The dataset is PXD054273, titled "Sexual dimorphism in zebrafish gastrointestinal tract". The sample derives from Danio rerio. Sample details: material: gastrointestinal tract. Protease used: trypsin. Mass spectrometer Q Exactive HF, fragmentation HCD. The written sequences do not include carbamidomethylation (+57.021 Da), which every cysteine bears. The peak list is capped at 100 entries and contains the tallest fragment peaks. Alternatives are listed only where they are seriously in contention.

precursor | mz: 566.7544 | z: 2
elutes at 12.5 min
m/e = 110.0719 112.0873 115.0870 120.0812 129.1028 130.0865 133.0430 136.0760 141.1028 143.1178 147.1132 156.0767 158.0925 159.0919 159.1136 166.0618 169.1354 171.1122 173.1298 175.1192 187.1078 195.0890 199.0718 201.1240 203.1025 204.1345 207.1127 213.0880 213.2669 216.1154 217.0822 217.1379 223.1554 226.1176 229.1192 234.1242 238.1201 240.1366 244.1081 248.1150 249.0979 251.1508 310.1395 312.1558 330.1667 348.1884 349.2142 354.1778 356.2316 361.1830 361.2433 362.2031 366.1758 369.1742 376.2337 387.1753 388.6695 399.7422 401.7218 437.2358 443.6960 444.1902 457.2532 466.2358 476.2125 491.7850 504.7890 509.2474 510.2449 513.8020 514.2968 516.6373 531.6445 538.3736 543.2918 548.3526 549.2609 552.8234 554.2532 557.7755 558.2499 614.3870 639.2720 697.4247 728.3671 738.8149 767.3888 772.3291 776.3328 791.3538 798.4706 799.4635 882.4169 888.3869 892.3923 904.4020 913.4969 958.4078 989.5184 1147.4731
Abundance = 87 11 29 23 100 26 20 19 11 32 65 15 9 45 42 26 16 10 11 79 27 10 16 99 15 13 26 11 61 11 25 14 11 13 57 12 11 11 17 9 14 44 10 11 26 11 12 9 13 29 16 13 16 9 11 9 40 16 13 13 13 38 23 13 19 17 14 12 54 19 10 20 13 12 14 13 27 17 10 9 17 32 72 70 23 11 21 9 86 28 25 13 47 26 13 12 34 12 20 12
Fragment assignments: 175.12 is y(1); 361.18 is y(3); 476.21 is y(4); 639.27 is y(5); 776.33 is y(6); 388.67 is y(6)^2; 904.40 is y(7); 509.25 is y(8)^2; 229.12 is b(2); 772.33 is b(6); 958.41 is b(8); 158.09 is y(1)-NH3; 443.70 is y(7)-H2O^2; 444.19 is y(7)-NH3^2; 201.12 is a(2); 558.25 is precursor-NH3^2; 110.07 is imm. H; 112.09 is imm. R-NH3; 136.08 is imm. Y
Candidate peptides:
1. DLQHYDADR | near certain, 99%
Modifications: none
Formula: C47H69N15O18
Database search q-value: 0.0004
Protein's organism: Danio rerio
Precursor neutral mass: 1131.494 Da
Order not shown by the fragments: A7-D8